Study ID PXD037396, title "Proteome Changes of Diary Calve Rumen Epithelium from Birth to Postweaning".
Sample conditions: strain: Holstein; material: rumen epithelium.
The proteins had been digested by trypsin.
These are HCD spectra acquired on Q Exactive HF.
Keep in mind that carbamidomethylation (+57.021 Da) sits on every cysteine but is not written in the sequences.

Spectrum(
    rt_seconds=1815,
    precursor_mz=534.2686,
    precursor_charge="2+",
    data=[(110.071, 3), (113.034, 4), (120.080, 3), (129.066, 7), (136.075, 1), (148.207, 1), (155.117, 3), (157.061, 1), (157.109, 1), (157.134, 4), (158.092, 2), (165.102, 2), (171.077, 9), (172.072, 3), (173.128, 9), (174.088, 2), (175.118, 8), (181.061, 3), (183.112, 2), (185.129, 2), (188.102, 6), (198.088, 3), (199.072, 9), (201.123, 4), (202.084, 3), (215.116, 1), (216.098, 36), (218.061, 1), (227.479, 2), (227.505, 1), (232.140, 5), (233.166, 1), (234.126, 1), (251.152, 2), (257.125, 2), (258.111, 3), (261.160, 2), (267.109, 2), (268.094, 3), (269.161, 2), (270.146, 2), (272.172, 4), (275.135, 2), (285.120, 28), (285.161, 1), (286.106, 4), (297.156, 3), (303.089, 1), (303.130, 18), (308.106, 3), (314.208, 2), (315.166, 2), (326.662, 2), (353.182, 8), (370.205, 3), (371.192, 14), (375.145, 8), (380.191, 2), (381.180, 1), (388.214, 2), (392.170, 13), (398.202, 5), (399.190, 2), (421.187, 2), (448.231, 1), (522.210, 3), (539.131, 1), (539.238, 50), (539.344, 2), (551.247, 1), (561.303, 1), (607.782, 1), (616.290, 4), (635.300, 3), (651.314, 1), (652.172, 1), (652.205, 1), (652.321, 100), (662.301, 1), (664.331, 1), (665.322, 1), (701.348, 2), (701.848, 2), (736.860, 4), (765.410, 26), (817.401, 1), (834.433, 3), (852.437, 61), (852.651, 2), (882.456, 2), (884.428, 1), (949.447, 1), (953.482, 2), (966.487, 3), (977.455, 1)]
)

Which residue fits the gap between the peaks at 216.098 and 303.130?
With a residue mass of 87.032, serine (S) matches the gap of 87.032.

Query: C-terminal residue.
Arginine, symbol R.

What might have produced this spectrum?
TNSILFCGR (prob. 0.99)

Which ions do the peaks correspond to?
y5 at 652.321; y7 at 852.437; y4 at 539.238; b2 at 216.098; b3-H2O at 285.120; y6 at 765.410; b3 at 303.130; y3 at 392.170; SI-CO internal at 173.128; b2-NH3 at 199.072; y3-NH3 at 375.145; y1 at 175.118; a2 at 188.102; b4-H2O at 398.202; y2 at 232.140; b3-NH3 at 286.106; SI internal at 201.123; y4-NH3 at 522.210; y8 at 966.487; y7-H2O at 834.433; NS internal at 202.084; FC internal at 308.106; y5-NH3 at 635.300; NSI-H2O internal at 297.156; b2-H2O at 198.088; immonium F at 120.080; b4-NH3 at 399.190; y1-NH3 at 158.092; SIL internal at 314.208; NSI internal at 315.166; a3 at 275.135; y5++ at 326.662; SI-H2O internal at 183.112; LFC internal at 421.187; NS-CO internal at 174.088; LF internal at 261.160; y1-H2O at 157.109; y8-NH3 at 949.447; LF-CO internal at 233.166; y2-NH3 at 215.116

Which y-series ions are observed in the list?
y1, y2, y3, y4, y5, y6, y7 and y8.

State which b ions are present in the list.
b2 and b3.